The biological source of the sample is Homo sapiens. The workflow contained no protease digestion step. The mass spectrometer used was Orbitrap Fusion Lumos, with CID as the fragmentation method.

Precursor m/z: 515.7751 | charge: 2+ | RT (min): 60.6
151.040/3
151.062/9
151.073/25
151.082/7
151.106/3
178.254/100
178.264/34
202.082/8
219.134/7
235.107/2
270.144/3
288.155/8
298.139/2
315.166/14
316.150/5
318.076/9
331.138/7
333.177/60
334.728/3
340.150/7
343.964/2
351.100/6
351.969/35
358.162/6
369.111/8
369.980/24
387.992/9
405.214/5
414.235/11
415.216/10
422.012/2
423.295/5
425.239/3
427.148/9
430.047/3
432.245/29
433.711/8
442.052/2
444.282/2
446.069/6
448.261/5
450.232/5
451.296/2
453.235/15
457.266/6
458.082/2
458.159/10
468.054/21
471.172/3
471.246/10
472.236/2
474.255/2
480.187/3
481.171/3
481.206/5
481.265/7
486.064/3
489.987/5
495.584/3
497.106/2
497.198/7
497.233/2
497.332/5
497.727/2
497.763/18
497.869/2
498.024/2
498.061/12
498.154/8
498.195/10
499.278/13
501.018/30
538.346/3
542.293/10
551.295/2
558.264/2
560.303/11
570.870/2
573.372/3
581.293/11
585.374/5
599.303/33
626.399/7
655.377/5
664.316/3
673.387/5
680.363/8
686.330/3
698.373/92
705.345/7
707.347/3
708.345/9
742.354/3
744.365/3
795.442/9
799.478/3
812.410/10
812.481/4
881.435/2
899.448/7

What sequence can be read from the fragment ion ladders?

Given a precursor m/z of 515.7751 and a charge of 2+, the neutral mass equals 1029.536 Da.

y series from the C-terminal end, starting value H2O + H+ (19.018):
y2 219.134: +200.116 = a gap consistent with L/I + S, or T + V
y3 333.177: +114.043 = N
y4 432.245: +99.068 = V
y5 560.303: +128.058 = Q
y6 673.387: +113.084 = L/I
From the final y ion to the whole peptide (MH+): 357.16 = a stretch of undetermined residues

From the N-terminus, the b series, with one proton (1.007) as its origin:
b? 358.162: +357.155 = a stretch of undetermined residues
b? 471.246: +113.084 = L/I
b? 599.303: +128.057 = Q
b? 698.373: +99.070 = V
b? 812.410: +114.037 = N
b? 899.448: +87.038 = S
The gap from the last b ion to the whole peptide (MH+, less water) is 113.08, which corresponds to L/I

Sequence with mass gaps: (357.155 Da)LQVNSL. I and L are not distinguished.

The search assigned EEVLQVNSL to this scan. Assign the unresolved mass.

357.155: EEV, 357.154 by calculation
The peptide's calculated mass is 1029.534 Da.

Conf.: 0.99
Identified fragments: 219.134 is y2, 315.166 is y3-H2O, 316.150 is y3-NH3, 333.177 is y3, 340.150 is b3-H2O, 358.162 is b3, 414.235 is y4-H2O, 415.216 is y4-NH3, 432.245 is y4, 453.235 is b4-H2O, 471.246 is b4, 542.293 is y5-H2O, 560.303 is y5, 581.293 is b5-H2O, 599.303 is b5, 655.377 is y6-H2O, 673.387 is y6, 680.363 is b6-H2O, 698.373 is b6, 812.410 is b7, 881.435 is b8-H2O, 899.448 is b8